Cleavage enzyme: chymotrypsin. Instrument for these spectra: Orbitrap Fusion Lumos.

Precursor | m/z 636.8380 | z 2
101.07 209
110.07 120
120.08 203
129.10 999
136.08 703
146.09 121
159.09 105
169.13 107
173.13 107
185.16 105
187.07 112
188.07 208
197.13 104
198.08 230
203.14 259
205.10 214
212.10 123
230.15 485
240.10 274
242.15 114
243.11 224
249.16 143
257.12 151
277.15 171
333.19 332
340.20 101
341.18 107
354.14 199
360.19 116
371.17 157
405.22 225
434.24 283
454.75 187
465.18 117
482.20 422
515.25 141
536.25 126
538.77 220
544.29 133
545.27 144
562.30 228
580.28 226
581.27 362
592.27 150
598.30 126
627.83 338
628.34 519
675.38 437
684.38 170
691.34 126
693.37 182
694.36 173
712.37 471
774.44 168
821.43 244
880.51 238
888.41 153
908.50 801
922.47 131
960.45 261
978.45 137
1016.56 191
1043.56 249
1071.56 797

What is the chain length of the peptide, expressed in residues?
10 residues in total.

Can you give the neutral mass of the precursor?
In daltons, 1271.661, from (m/z − 1.00728) × 2.

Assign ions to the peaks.
- y1 +W, 205.10
- y2 +K, 333.19
- y3 +T, 434.24
- y4 +Q, 562.30
- y5 +L, 675.38
- y6 +V, 774.44
- y8 +NQ, 1016.56
- b2 +QQ, 257.12
- b3 +N, 371.17
- b5 +QV, 598.30
- y4-H2O, 544.29
- y4-NH3, 545.27
- b2-NH3, 240.10
- b3-NH3, 354.14
- b4-NH3, 482.20
- b5-H2O, 580.28
- b5-NH3, 581.27
- b6-H2O, 693.37
- b6-NH3, 694.36
- b7-H2O, 821.43
- b8-H2O, 922.47
- a1, 101.07
- p-H2O++, 627.83
- p-NH3++, 628.34
- imm W, 159.09

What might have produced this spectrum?
QQNQVLQTKW
Confidence in the match: 0.99

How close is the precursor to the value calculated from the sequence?
From the calculated m/z, 636.8384, an error of -0.6 ppm follows.

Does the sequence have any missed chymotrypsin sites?
1, C-terminal to L6.

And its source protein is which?
Keratin, type II cytoskeletal 2 epidermal (KRT2, P35908), residues 201 to 210; the same sequence is also encoded elsewhere (other genes: 2).